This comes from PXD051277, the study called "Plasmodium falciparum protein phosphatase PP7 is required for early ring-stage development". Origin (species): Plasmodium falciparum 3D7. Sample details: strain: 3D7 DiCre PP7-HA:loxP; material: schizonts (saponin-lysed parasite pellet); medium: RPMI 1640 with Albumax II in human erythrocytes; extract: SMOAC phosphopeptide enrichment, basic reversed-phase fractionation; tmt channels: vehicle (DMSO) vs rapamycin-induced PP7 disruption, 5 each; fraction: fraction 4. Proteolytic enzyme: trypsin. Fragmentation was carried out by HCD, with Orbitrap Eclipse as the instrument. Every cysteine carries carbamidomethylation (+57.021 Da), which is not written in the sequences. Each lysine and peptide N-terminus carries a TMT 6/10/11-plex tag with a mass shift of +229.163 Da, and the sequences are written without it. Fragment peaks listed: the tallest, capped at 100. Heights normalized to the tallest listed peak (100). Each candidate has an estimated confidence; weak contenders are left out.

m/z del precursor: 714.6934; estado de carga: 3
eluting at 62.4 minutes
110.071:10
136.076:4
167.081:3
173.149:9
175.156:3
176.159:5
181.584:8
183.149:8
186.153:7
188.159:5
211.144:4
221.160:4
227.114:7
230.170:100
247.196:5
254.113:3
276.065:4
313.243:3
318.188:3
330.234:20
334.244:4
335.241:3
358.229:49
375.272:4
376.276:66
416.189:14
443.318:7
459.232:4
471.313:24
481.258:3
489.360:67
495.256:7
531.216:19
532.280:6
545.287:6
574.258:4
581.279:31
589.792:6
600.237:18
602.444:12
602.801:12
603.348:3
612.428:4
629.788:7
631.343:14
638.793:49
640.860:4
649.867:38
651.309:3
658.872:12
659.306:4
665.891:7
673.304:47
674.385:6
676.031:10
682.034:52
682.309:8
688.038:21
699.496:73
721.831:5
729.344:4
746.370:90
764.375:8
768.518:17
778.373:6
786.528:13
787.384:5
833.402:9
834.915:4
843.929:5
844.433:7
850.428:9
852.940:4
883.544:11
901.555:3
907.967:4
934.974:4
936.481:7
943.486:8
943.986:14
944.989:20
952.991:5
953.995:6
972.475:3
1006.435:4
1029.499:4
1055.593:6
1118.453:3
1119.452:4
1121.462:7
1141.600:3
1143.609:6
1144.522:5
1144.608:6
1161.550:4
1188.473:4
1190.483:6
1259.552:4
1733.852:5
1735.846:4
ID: QICDSRGDDS[+79.9663]PILK (secure)
Modified residues: phosphorylation on S10; Elemental formula: C81[13C]8H151N22[15N]2O32PS; Monoisotopic mass: 2141.0594 Da; Matched intensity: 68%; Backbone bonds with an ion: 12 of 13; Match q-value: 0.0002; Source protein: DNA helicase MCM9, putative (PF3D7_0416300, Q8I1S4)
Peak assignments: y1 at 376.28, y2 at 489.36, y3 at 602.44, y4 at 699.50, b1 at 358.23, b2 at 471.31, b3 at 631.34, b4 at 746.37, b5 at 833.40, b6^2 at 495.26, b8 at 1161.55, b8^2 at 581.28, b9^2 at 638.79, y5-98 at 768.52, y6-98 at 883.54, y8-98 at 1055.59, y10-98^2 at 649.87, y13-98^2 at 843.93, b4-17 at 729.34, b6-17 at 972.48, b7-17 at 1029.50, b8-17 at 1144.52, b9-17 at 1259.55, b9-18^2 at 629.79, b10-98^2 at 673.30, b11-98^2 at 721.83, b12-98^2 at 778.37, b13-98^2 at 834.92, a1 at 330.23, a2 at 443.32, a3 at 603.35, prec-98^3 at 682.03, int(PI-28) at 183.15, int(PI) at 211.14, int(CD) at 276.07, int(DSRG) at 416.19, intact tag at 230.17, y13-98^2 isotope at 844.43